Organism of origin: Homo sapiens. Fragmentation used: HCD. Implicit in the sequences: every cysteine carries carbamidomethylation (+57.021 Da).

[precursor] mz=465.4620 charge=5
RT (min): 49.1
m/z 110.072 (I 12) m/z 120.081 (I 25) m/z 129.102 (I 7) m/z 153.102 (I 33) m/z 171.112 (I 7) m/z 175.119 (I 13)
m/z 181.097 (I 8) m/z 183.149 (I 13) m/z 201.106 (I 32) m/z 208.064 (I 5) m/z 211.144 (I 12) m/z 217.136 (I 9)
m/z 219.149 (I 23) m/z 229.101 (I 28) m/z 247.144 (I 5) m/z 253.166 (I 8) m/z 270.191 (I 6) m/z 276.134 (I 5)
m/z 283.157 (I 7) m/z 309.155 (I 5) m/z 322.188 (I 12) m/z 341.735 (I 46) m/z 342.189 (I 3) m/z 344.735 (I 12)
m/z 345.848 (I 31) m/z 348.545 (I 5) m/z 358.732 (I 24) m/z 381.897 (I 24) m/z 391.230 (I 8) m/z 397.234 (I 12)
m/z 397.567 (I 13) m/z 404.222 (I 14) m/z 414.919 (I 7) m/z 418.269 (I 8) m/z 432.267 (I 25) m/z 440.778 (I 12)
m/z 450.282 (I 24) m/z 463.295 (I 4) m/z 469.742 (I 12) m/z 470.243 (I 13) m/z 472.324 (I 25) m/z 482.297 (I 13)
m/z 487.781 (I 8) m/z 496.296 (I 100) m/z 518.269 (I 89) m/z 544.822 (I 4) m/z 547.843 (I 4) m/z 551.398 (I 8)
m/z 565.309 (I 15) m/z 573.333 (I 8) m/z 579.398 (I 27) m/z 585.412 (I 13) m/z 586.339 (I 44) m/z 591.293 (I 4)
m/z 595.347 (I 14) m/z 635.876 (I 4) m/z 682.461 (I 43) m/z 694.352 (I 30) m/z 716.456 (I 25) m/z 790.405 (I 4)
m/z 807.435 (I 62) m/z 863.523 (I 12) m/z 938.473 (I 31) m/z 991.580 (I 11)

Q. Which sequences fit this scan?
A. IRPVIHFQPTVPMLEDKFR
Probability: 99%

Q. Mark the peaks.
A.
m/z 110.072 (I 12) [immonium H] m/z 120.081 (I 25) [immonium F] m/z 129.102 (I 7) [unassigned] m/z 153.102 (I 33) [unassigned] m/z 171.112 (I 7) [unassigned] m/z 175.119 (I 13) [y1]
m/z 181.097 (I 8) [unassigned] m/z 183.149 (I 13) [unassigned] m/z 201.106 (I 32) [internal PM-CO] m/z 208.064 (I 5) [unassigned] m/z 211.144 (I 12) [unassigned] m/z 217.136 (I 9) [unassigned]
m/z 219.149 (I 23) [unassigned] m/z 229.101 (I 28) [internal PM] m/z 247.144 (I 5) [unassigned] m/z 253.166 (I 8) [b2-NH3] m/z 270.191 (I 6) [b2] m/z 276.134 (I 5) [internal FQ]
m/z 283.157 (I 7) [y4++] m/z 309.155 (I 5) [unassigned] m/z 322.188 (I 12) [y2] m/z 341.735 (I 46) [unassigned] m/z 342.189 (I 3) [unassigned] m/z 344.735 (I 12) [unassigned]
m/z 345.848 (I 31) [y8+++] m/z 348.545 (I 5) [unassigned] m/z 358.732 (I 24) [b6++] m/z 381.897 (I 24) [unassigned] m/z 391.230 (I 8) [unassigned] m/z 397.234 (I 12) [b10+++]
m/z 397.567 (I 13) [b10+++ M+1] m/z 404.222 (I 14) [y6++] m/z 414.919 (I 7) [unassigned] m/z 418.269 (I 8) [unassigned] m/z 432.267 (I 25) [b7++] m/z 440.778 (I 12) [unassigned]
m/z 450.282 (I 24) [y3] m/z 463.295 (I 4) [unassigned] m/z 469.742 (I 12) [y7++] m/z 470.243 (I 13) [y7++ M+1] m/z 472.324 (I 25) [unassigned] m/z 482.297 (I 13) [unassigned]
m/z 487.781 (I 8) [b8-NH3++] m/z 496.296 (I 100) [b8++] m/z 518.269 (I 89) [y8++] m/z 544.822 (I 4) [b9++] m/z 547.843 (I 4) [unassigned] m/z 551.398 (I 8) [unassigned]
m/z 565.309 (I 15) [y4] m/z 573.333 (I 8) [unassigned] m/z 579.398 (I 27) [b5] m/z 585.412 (I 13) [unassigned] m/z 586.339 (I 44) [b10-H2O++] m/z 591.293 (I 4) [unassigned]
m/z 595.347 (I 14) [b10++] m/z 635.876 (I 4) [b11-H2O++] m/z 682.461 (I 43) [unassigned] m/z 694.352 (I 30) [y5] m/z 716.456 (I 25) [b6] m/z 790.405 (I 4) [y6-NH3]
m/z 807.435 (I 62) [y6] m/z 863.523 (I 12) [b7] m/z 938.473 (I 31) [y7] m/z 991.580 (I 11) [b8]

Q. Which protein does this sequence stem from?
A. Transmembrane protein 266 (TMEM266, Q2M3C6), residues 490 to 508.